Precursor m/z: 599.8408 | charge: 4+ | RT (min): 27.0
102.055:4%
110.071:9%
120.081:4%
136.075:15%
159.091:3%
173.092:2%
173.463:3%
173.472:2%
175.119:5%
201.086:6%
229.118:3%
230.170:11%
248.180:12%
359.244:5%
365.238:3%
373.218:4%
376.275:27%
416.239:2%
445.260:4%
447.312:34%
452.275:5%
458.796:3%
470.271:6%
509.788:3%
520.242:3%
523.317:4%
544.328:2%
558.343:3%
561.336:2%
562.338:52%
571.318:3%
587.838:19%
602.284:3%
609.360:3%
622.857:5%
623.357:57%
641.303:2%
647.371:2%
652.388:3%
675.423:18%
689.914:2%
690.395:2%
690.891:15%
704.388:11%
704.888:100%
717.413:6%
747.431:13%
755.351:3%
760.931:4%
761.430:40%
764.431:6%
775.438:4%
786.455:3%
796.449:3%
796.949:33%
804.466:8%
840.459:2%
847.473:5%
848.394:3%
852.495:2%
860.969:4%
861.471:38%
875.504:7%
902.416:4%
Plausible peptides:
1. [TMT6plex]-ELSK[TMT6plex]EEAYIAELDAK[TMT6plex]: almost certain, 99%
Modifications: a TMT 6/10/11-plex tag on the N-terminus, a TMT 6/10/11-plex tag on K4 and a TMT 6/10/11-plex tag on K15
Chemical formula: C99[13C]12H181N20[15N]3O34
Calculated mass: 2395.3455 Da
Precursor mass error: -4.8 ppm
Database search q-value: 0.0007
From protein: ATP citrate synthase (CTHT_0015970, G0S248)
Order not shown by the fragments: E1-K4
Peak assignments:
102.06,imm(E)
136.08,imm(Y)
173.09,int EA-CO
201.09,int EA
229.12,int LD
230.17,tag ion
376.28,y1
447.31,y2
458.80,b4(2+)
523.32,b5(2+)
544.33,y3-H2O
562.34,y3
587.84,b6(2+)
623.36,b7(2+)
675.42,y4
704.89,b8(2+)
761.43,b9(2+)
786.46,y5-H2O
796.95,b10(2+)
804.47,y5
861.47,b11(2+)
875.50,y6

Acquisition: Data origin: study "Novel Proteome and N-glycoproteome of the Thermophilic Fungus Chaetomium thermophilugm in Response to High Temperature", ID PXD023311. The sample was obtained from Thermochaetoides thermophila. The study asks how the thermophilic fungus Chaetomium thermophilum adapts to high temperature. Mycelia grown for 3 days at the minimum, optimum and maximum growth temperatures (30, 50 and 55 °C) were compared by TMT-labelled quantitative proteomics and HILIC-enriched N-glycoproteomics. The sample: strain: CGMCC 3.17990; material: mycelium; medium: CCM medium; time: 3 days growth; temperature: 30, 50 and 55 °C mixed in one TMT set; fraction: 10. The proteins were cleaved with trypsin. MS/MS on Q Exactive Plus, fragmentation by HCD.